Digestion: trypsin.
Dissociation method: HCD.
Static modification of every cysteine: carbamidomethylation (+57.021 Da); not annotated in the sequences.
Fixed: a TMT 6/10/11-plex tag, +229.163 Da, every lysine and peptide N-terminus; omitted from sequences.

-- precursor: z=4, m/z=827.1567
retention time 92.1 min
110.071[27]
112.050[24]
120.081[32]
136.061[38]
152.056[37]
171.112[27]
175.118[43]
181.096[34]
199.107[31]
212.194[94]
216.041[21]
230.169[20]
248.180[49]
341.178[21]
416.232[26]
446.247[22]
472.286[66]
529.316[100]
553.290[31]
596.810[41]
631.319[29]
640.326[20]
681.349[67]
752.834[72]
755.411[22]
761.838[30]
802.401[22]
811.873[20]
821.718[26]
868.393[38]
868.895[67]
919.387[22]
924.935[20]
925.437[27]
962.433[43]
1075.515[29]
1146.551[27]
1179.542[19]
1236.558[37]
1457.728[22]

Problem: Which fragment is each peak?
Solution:
175.118  y_1 +R
472.286  y_4 +SPL
802.401  y_7 +NTD
962.433  y_8 +C
1075.515  y_9 +L
1146.551  y_10 +A
1457.728  y_13 +PTI
416.232  b_2 +AD
553.290  b_3 +H
681.349  b_4 +Q
341.178  b_4^2+
446.247  b_6^2+ +PL
596.810  b_9^2+ +TEA
640.326  b_10^2+ +S
761.838  b_11^2+ +Y[Phospho]
868.393  b_13^2+ +VN
924.935  b_14^2+ +L
631.319  b_10-H2O^2+
752.834  b_11-H2O^2+
171.112  int. PT-CO
181.096  int. PT-H2O
199.107  int. PT
110.071  Imm-H
216.041  Imm-Y(ph)
230.169  whole tag
868.895  b_13^2+ iso1
925.437  b_14^2+ iso1

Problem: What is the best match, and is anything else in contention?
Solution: ADHQPLTEASY[Phospho]VNLPTIALCNTDSPLR
P(correct): 99%

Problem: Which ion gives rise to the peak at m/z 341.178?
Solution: The peak at m/z 341.178 is b_4^2+: the first 4 residues (ADHQ), charge 2+.

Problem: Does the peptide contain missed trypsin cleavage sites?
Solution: No missed sites.

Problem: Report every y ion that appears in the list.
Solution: y1, y4, y7, y8, y9, y10 and y13.